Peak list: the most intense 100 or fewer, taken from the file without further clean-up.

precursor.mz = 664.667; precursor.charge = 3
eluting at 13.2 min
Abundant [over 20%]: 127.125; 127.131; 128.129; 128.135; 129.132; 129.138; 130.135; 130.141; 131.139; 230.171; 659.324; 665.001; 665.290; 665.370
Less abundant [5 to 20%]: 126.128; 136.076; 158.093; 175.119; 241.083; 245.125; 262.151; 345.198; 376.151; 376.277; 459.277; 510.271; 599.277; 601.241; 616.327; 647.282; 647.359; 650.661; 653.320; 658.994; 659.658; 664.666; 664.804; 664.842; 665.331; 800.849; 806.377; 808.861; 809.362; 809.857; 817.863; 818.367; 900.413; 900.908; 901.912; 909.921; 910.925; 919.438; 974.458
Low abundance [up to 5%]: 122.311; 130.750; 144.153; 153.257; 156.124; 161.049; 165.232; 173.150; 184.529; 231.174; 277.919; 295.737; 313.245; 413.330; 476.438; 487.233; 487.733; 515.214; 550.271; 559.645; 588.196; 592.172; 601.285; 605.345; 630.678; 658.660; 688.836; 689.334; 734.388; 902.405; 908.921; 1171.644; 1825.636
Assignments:
mz,ion
376.277,y1
605.345,y3
734.388,y4
510.271,y6^2+
688.836,y9^2+
345.198,b1
616.327,b3
487.233,b6^2+
808.861,b11^2+
658.660,precursor-H2O^3+
658.994,precursor-NH3^3+
664.666,precursor^3+
230.171,cleaved tag
126.128,tag reporter
127.125,tag reporter
127.131,tag reporter
128.129,tag reporter
128.135,tag reporter
129.132,tag reporter
129.138,tag reporter
130.135,tag reporter
130.141,tag reporter
131.139,tag reporter
231.174,cleaved tag iso1
487.733,b6^2+ iso1
659.324,precursor-NH3^3+ iso1
659.658,precursor-NH3^3+ iso2
665.001,precursor^3+ iso1
665.331,precursor^3+ iso2
689.334,y9^2+ iso1
809.362,b11^2+ iso1
809.857,b11^2+ iso2
Candidate sequences:
* [TMT6plex]-DRDNQDREENDK[TMT6plex], 99%
Modified residues: a TMT 6/10/11-plex tag on the N-terminus and a TMT 6/10/11-plex tag on K12; Elemental formula: C73[13C]8H132N24[15N]2O32; Intensity explained: 55%; Bonds covered: 6 of 11; From protein: Eukaryotic translation initiation factor 3 subunit A (Eif3a, P23116); Residues: 1171-1182; Taxon: Mus musculus; Residues the ladder does not order: R2-D3, N4-D6, R7-E8, N10-D11

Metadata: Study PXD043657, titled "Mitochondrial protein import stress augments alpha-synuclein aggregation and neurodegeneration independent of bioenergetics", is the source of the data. Sample source (organism): Mus musculus. The sample: material: spinal cord, Triton X-100 insoluble fraction; extract: 0.5% Triton X-100 insoluble fraction. Protease: trypsin. Spectrometer: Orbitrap Fusion Lumos.